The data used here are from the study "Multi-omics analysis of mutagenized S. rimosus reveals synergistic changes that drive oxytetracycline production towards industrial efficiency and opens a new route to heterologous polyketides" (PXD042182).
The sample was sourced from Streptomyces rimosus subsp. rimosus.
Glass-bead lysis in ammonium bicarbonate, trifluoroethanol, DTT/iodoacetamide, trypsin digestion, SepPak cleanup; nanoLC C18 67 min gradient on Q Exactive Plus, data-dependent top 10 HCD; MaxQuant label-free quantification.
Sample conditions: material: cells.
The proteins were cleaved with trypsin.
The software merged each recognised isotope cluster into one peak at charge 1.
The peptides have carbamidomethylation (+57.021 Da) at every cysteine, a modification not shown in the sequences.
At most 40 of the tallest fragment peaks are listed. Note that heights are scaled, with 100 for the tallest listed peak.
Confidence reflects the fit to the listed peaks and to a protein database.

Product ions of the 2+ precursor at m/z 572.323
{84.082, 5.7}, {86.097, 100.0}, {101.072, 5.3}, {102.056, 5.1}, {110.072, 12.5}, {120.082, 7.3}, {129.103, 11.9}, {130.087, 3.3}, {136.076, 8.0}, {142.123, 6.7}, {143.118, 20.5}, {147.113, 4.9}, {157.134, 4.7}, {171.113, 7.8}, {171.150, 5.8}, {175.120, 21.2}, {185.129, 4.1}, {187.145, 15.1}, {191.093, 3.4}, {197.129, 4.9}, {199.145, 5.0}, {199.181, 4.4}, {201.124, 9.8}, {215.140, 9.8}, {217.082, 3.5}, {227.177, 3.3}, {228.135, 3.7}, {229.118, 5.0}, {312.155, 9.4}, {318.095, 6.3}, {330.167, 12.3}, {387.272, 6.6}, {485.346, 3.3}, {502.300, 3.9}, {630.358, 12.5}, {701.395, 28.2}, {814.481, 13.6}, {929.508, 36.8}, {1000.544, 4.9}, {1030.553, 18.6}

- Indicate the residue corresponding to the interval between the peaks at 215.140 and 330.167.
  The match is aspartate (D): gap 115.027, residue mass 115.027.

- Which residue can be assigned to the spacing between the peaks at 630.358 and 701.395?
  Peak-to-peak difference 71.037; matches alanine (A), residue mass 71.037.

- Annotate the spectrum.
    175.120 y1 +R
  387.272 y3 +IV
  502.300 y4 +D
  630.358 y5 +Q
  701.395 y6 +A
  814.481 y7 +L
  929.508 y8 +D
  1030.553 y9 +T
  215.140 b2 +IT
  330.167 b3 +D
  197.129 b2-H2O
  312.155 b3-H2O
  187.145 a2
  157.134 LA-CO internal
  185.129 LA internal
  201.124 DL-CO internal
  217.082 TD internal
  229.118 DL internal
  86.097 Imm-L/I
  101.072 Imm-Q

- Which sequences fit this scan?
  ITDLAQDIVR (near certain)